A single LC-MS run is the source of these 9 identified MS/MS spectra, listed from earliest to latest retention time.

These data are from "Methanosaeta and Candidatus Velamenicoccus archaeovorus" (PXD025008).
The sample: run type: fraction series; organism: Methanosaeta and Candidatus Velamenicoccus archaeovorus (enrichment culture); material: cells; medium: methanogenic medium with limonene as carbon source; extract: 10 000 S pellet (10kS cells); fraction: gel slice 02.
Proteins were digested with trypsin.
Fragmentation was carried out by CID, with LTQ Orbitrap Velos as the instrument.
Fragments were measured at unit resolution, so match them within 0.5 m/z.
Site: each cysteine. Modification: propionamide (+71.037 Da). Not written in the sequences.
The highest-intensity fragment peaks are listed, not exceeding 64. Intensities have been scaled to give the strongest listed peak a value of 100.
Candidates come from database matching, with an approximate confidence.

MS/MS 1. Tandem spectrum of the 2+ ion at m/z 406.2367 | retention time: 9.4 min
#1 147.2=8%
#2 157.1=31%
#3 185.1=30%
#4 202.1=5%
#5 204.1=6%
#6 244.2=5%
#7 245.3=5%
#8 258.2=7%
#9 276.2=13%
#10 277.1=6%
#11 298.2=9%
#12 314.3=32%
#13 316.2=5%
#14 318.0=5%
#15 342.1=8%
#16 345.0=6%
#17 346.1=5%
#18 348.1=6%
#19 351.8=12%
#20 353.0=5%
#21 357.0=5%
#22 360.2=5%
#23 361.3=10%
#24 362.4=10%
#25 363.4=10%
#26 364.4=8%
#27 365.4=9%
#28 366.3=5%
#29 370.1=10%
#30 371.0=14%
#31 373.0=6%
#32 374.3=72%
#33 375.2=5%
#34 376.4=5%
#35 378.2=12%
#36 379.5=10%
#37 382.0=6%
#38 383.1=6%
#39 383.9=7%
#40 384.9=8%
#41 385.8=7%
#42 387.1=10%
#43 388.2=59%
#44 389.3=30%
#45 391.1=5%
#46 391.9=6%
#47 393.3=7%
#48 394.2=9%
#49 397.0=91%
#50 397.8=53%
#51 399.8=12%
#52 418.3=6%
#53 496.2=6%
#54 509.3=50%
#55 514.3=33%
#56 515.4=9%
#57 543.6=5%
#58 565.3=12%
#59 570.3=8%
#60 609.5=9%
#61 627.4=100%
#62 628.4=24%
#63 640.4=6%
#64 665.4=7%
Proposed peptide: ALLTHEK
Posterior probability: 95%
Other possibilities: none
Mods: none | Matched intensity: 41%
Peaks accounted for: 147.2 = y(1)+; 157.1 = a(2)+; 185.1 = b(2)+; 276.2 = y(2)+; 298.2 = b(3)+; 314.3 = y(5)++; 371.0 = y(6)++; 397.0 = precursor-H2O++; 496.2 = y(4)-H2O+; 514.3 = y(4)+; 515.4 = y(4)+ isotope; 627.4 = y(5)+; 628.4 = y(5)+ isotope; 665.4 = b(6)+

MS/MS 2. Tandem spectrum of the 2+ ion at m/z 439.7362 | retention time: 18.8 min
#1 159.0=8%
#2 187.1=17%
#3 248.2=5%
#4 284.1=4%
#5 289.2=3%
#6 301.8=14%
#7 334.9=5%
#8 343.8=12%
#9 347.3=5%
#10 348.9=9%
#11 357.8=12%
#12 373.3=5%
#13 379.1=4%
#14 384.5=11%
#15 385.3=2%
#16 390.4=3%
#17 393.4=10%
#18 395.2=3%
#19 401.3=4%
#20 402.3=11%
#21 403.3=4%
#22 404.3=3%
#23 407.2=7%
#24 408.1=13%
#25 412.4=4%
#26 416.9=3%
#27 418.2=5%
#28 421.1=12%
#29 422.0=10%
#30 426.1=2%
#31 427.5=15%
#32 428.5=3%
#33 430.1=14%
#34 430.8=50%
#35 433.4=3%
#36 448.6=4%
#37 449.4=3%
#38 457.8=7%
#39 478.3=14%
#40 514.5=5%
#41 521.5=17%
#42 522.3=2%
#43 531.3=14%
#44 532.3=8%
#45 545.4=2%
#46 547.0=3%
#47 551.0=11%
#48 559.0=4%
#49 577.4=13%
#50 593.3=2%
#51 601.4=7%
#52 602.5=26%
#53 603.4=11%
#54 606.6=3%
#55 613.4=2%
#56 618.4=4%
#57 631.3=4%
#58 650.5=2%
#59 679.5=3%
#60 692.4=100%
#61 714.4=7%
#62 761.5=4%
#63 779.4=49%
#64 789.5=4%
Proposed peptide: VSDVMVTK
Posterior probability: 99%
Other possibilities: none
Mods: none | Matched intensity: 46%
Peaks accounted for: 159.0 = a(2)+; 187.1 = b(2)+; 248.2 = y(2)+; 284.1 = b(3)-H2O+; 347.3 = y(3)+; 373.3 = a(4)+; 401.3 = b(4)+; 430.8 = precursor-H2O++; 478.3 = y(4)+; 577.4 = y(5)+; 613.4 = b(6)-H2O+; 631.3 = b(6)+; 692.4 = y(6)+; 714.4 = b(7)-H2O+; 761.5 = y(7)-H2O+; 779.4 = y(7)+

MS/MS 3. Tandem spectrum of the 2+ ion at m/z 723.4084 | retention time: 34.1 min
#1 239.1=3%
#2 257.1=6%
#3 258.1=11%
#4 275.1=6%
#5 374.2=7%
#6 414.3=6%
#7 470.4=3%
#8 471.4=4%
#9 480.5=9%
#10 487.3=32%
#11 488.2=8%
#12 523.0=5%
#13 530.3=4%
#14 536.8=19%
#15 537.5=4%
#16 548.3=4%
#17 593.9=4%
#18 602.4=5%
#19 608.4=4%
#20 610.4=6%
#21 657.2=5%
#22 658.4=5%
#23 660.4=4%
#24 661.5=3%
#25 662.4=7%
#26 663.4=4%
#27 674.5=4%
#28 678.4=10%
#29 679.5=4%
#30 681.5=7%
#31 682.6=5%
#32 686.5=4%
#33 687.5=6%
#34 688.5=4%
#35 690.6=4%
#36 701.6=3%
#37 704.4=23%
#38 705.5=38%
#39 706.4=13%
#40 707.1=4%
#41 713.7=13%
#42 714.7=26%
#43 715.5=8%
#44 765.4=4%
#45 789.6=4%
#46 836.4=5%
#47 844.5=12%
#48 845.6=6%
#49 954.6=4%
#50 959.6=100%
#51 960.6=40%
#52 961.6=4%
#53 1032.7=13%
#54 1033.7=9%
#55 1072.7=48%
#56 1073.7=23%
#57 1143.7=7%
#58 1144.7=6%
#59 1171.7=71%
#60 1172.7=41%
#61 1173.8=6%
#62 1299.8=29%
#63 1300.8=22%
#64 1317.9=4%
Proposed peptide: GLSRPVAYDIVQK
Posterior probability: 99%
Other possibilities: none
Mods: none | Matched intensity: 69%
Peaks accounted for: 258.1 = b(3)+; 275.1 = y(2)+; 414.3 = b(4)+; 470.4 = y(4)-NH3+; 480.5 = b(9)++; 487.3 = y(4)+; 488.2 = y(4)+ isotope; 536.8 = b(10)++; 602.4 = y(5)+; 610.4 = b(6)+; 681.5 = b(7)+; 714.7 = precursor-H2O++; 765.4 = y(6)+; 836.4 = y(7)+; 844.5 = b(8)+; 845.6 = b(8)+ isotope; 959.6 = b(9)+; 960.6 = b(9)+ isotope; 1032.7 = y(9)+; 1033.7 = y(9)+ isotope; 1072.7 = b(10)+; 1073.7 = b(10)+ isotope; 1171.7 = b(11)+; 1172.7 = b(11)+ isotope; 1299.8 = b(12)+; 1300.8 = b(12)+ isotope

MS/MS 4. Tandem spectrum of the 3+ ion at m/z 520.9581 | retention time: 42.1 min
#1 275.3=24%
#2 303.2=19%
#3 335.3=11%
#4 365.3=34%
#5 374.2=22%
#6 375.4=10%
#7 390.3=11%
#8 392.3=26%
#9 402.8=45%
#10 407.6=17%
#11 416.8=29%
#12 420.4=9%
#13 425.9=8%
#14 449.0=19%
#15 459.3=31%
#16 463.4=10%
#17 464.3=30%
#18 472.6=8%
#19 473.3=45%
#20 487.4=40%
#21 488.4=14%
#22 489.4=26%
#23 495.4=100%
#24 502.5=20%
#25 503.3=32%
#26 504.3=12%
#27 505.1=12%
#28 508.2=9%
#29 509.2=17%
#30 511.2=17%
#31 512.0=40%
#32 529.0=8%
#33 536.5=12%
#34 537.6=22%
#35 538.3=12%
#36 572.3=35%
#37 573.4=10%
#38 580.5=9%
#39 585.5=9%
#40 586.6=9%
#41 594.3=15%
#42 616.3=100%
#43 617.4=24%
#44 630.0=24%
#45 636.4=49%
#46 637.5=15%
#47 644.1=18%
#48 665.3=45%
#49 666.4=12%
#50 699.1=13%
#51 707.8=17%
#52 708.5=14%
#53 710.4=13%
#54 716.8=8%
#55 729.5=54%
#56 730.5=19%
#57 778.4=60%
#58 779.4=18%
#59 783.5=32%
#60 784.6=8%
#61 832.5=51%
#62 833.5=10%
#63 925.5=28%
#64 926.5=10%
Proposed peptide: IKGEGSPYLEIAGVK
Posterior probability: 99%
Other possibilities: none
Mods: none | Matched intensity: 48%
Peaks accounted for: 303.2 = y(3)+; 335.3 = b(7)++; 365.3 = y(7)++; 374.2 = y(4)+; 416.8 = b(8)++; 464.3 = b(9)-H2O++; 473.3 = b(9)++; 487.4 = y(5)+; 488.4 = y(5)+ isotope; 495.4 = y(9)++; 529.0 = b(10)-H2O++; 572.3 = b(6)+; 573.4 = b(6)+ isotope; 585.5 = b(11)-H2O++; 594.3 = b(11)++; 616.3 = y(6)+; 617.4 = y(6)+ isotope; 630.0 = b(12)++; 699.1 = b(14)-H2O++; 707.8 = b(14)++; 729.5 = y(7)+; 730.5 = y(7)+ isotope; 832.5 = b(8)+; 833.5 = b(8)+ isotope

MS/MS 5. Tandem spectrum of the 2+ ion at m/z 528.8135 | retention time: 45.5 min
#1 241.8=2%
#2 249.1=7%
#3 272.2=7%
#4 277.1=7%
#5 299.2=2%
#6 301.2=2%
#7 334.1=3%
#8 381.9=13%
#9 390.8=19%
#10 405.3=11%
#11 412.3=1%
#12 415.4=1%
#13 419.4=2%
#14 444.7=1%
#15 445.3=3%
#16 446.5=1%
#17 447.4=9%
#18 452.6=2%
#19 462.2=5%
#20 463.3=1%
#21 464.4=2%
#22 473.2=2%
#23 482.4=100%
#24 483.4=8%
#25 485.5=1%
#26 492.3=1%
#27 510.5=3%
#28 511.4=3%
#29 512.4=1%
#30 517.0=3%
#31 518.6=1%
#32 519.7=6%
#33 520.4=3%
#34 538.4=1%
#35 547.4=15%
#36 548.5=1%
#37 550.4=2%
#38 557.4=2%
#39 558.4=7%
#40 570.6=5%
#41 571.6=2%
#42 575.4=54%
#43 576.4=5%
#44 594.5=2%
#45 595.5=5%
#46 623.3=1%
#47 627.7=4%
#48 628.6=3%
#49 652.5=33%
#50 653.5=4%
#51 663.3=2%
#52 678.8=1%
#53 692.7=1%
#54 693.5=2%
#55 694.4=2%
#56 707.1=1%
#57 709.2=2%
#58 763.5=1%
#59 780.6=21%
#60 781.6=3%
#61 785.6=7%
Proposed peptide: YLQGIPIPR
Posterior probability: 99%
Other possibilities: none
Mods: none | Matched intensity: 79%
Peaks accounted for: 249.1 = a(2)+; 272.2 = y(2)+; 277.1 = b(2)+; 390.8 = y(7)++; 405.3 = b(3)+; 445.3 = b(4)-NH3+; 446.5 = b(4)-NH3+ isotope; 447.4 = y(8)++; 462.2 = b(4)+; 463.3 = b(4)+ isotope; 482.4 = y(4)+; 483.4 = y(4)+ isotope; 547.4 = a(5)+; 557.4 = b(5)-H2O+; 558.4 = b(5)-NH3+; 575.4 = b(5)+; 576.4 = b(5)+ isotope; 595.5 = y(5)+; 652.5 = y(6)+; 653.5 = y(6)+ isotope; 780.6 = y(7)+; 781.6 = y(7)+ isotope; 785.6 = b(7)+

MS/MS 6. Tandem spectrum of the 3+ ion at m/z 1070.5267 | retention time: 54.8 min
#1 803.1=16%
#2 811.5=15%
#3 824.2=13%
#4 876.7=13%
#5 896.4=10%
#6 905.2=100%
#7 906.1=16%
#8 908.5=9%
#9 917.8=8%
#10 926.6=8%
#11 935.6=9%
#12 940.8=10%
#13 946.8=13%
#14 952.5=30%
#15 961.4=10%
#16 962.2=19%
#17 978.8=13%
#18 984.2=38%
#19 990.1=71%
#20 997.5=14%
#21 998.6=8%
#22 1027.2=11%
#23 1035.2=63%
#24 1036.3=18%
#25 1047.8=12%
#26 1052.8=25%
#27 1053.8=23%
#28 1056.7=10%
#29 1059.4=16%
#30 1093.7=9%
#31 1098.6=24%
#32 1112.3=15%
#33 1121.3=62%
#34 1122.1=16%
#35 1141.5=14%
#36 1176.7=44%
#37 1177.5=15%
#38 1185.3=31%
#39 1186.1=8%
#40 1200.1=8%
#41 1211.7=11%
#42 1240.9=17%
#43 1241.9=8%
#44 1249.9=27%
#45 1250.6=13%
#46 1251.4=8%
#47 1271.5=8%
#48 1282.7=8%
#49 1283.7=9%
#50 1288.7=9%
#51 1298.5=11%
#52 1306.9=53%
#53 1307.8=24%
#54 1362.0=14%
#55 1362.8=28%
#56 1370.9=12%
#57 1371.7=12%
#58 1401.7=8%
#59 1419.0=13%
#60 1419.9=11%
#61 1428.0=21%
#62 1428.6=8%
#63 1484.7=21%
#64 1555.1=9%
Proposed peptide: LELNQNEQGDFIGFGHQALTADNAQHTLK
Posterior probability: 99%
Other possibilities: none
Mods: none | Matched intensity: 53%
Peaks accounted for: 803.1 = y(15)++; 811.5 = y(7)+; 876.7 = y(16)++; 905.2 = y(17)++; 926.6 = y(8)+; 984.2 = b(27)+++; 990.1 = y(27)+++; 997.5 = y(9)+; 998.6 = y(9)+ isotope; 1035.2 = y(19)++; 1056.7 = b(19)++; 1098.6 = y(10)+; 1121.3 = y(21)++; 1141.5 = b(10)+; 1185.3 = y(22)++; 1200.1 = b(22)++; 1211.7 = y(11)+; 1249.9 = y(23)++; 1271.5 = b(11)-NH3+; 1282.7 = y(12)+; 1288.7 = b(11)+; 1306.9 = y(24)++; 1370.9 = y(25)++; 1401.7 = b(12)+; 1428.0 = y(26)++

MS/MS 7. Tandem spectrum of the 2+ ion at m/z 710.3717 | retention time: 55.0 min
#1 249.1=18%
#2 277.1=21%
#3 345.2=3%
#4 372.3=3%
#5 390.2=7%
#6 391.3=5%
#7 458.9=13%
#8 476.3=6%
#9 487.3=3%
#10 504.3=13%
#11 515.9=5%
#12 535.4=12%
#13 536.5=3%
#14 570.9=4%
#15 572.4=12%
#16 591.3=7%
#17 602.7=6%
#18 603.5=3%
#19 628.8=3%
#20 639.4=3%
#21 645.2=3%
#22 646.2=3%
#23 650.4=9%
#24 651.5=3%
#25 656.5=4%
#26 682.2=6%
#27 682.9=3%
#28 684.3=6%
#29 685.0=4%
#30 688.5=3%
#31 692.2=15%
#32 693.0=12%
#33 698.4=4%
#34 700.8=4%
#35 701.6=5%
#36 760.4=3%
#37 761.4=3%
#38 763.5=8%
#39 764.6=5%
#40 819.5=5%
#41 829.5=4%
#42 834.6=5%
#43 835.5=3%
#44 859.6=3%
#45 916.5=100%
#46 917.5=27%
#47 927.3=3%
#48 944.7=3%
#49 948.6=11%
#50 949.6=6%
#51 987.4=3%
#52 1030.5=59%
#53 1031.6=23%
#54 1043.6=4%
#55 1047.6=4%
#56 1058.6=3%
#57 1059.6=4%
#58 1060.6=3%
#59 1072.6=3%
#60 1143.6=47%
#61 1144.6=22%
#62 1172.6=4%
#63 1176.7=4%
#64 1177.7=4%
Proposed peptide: YIINPLDDVETK
Posterior probability: 99%
Other possibilities: none
Mods: none | Matched intensity: 65%
Peaks accounted for: 249.1 = a(2)+; 277.1 = b(2)+; 372.3 = b(3)-H2O+; 390.2 = b(3)+; 458.9 = y(8)++; 487.3 = b(4)-NH3+; 504.3 = b(4)+; 515.9 = y(9)++; 572.4 = y(10)++; 591.3 = y(5)+; 819.5 = y(7)+; 829.5 = b(7)+; 916.5 = y(8)+; 917.5 = y(8)+ isotope; 1030.5 = y(9)+; 1031.6 = y(9)+ isotope; 1043.6 = b(9)+; 1143.6 = y(10)+; 1144.6 = y(10)+ isotope; 1172.6 = b(10)+

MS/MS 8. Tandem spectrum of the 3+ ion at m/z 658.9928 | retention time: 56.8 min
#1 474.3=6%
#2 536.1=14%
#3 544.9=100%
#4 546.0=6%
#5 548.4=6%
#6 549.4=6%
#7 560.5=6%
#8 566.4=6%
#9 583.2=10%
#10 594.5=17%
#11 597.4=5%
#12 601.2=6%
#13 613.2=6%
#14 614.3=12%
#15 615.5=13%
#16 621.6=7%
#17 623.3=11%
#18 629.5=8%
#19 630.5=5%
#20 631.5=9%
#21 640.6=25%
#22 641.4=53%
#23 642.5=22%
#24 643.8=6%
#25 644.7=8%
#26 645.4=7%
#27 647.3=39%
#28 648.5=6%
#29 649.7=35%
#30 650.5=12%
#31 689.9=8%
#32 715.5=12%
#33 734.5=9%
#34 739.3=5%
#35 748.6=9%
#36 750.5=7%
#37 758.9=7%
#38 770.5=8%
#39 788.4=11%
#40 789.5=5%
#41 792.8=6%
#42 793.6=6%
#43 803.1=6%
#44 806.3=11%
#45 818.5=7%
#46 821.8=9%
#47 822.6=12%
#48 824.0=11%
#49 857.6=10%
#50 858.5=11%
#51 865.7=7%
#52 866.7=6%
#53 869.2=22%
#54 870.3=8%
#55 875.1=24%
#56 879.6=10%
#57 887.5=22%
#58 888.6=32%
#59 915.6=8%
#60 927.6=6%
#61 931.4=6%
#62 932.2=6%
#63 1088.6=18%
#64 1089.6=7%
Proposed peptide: ELESSLEVPEQSSWLNK
Posterior probability: 99%
Other possibilities: none
Mods: none | Matched intensity: 40%
Peaks accounted for: 544.9 = y(9)++; 594.5 = y(10)++; 641.4 = b(6)-H2O+; 642.5 = b(6)-H2O+ isotope; 647.3 = y(5)+; 715.5 = y(12)++; 734.5 = y(6)+; 758.9 = y(13)++; 770.5 = b(7)-H2O+; 788.4 = b(7)+; 789.5 = b(7)+ isotope; 887.5 = b(8)+; 1088.6 = y(9)+; 1089.6 = y(9)+ isotope

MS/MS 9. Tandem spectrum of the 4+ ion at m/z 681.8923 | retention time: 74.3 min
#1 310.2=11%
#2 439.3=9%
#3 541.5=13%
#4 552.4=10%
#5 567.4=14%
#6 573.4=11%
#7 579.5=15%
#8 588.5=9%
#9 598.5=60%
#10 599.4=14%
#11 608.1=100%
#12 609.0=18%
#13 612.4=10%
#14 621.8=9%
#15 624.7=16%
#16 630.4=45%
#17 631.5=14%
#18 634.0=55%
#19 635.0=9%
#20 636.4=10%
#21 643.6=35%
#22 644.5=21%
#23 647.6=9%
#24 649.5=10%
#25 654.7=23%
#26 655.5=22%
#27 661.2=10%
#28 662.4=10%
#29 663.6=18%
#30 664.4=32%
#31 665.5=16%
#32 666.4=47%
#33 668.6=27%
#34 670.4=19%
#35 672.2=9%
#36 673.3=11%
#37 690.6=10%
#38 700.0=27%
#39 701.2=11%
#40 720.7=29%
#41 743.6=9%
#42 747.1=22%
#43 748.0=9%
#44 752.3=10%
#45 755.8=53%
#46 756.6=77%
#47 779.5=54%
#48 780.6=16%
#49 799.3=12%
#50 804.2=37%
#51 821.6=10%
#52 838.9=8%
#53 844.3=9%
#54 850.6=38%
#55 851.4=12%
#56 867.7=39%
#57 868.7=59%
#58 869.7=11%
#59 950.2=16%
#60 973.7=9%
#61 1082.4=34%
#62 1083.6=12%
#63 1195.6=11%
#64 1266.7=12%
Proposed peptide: LIVNSLAGVSGTTLIAGPDTTIGTALIR
Posterior probability: 90%
Other possibilities: none
Mods: none | Matched intensity: 35%
Peaks accounted for: 573.4 = y(5)+; 579.5 = y(11)++; 608.1 = y(12)++; 612.4 = y(6)-H2O+ or a(6)+; 630.4 = y(6)+; 631.5 = y(6)+ isotope; 643.6 = y(13)++; 700.0 = y(14)++; 720.7 = b(15)++; 743.6 = y(7)+; 747.1 = b(16)-H2O++; 755.8 = b(16)++; 756.6 = y(15)++; 867.7 = b(9)+; 1195.6 = b(13)-H2O+